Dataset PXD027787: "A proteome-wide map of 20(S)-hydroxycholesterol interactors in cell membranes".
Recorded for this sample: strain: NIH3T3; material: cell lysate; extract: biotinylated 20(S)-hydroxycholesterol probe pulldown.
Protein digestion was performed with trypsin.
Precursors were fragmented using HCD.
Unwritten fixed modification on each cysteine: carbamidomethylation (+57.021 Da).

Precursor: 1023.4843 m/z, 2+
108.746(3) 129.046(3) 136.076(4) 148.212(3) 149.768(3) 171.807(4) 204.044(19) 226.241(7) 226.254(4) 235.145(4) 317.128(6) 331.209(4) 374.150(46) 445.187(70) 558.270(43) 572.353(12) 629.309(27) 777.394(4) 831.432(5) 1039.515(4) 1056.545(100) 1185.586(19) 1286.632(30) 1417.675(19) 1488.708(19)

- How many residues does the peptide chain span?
  20 residues in total.

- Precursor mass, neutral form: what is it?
  2044.954 Da, from (m/z − 1.00728) × 2.

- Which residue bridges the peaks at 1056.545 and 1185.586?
  The gap is 129.041, which matches glutamate (E), residue mass 129.043.

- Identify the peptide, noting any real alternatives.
  (+43.01)-CIGAIAMTEPGAGSDLQGVR (good)

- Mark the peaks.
  1056.545: y11+; 445.187: b4+; 374.150: b3+; 558.270: b5+; 1286.632: y13+; 629.309: b6+; 1417.675: y14+; 1488.708: y15+; 204.044: b1+; 1185.586: y12+; 572.353: y5+; 317.128: b2+; 831.432: y8+; 1039.515: y11-NH3+; 331.209: y3+

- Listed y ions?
  y3, y5, y8, y11, y12, y13, y14 and y15.